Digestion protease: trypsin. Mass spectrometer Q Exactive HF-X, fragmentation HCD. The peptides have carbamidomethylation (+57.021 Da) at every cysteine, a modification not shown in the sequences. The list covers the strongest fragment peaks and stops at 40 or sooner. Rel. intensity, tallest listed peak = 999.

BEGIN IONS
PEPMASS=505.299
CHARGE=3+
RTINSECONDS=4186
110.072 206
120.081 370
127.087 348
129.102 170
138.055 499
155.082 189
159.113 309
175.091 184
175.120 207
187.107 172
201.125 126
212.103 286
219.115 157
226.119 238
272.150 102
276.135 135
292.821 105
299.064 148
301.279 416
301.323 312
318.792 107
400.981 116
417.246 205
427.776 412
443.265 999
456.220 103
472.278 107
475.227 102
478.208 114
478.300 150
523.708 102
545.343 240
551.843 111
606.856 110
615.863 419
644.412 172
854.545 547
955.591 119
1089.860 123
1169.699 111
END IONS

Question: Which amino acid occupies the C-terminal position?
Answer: Arginine, written R.

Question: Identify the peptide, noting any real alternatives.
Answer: VSPGAFTPLVKLER, probability 99%

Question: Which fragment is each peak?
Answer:
- y1, 175.120
- y3, 417.246
- y4, 545.343
- y5, 644.412
- y7, 854.545
- y7++, 427.776
- y8, 955.591
- y8++, 478.300
- y11++, 615.863
- y12+++, 443.265
- b2, 187.107
- y11-H2O++, 606.856
- a2, 159.113
- internal PGA, 226.119
- internal GAF, 276.135
- imm. F, 120.081